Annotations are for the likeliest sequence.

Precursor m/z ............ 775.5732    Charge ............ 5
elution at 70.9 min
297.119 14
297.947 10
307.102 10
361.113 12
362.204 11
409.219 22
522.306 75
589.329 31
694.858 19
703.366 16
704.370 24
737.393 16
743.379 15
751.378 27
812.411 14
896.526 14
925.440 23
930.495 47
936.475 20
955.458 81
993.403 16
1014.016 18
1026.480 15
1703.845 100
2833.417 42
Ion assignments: y3 (409.22), y4 (522.31), y6 (751.38), y8 (955.46), b12++ (694.86), b15 (1703.85), b18++ (1014.02), b17-H2O++ (936.48)
Best candidate: YRENRPGYPAIAISDVSHISC(+57.02)VGNDFGFNDIFSR [low, 60%] or something else [low, 40%]

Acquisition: Sample conditions: organism: Bacillus sp. The enzyme used for digestion was trypsin.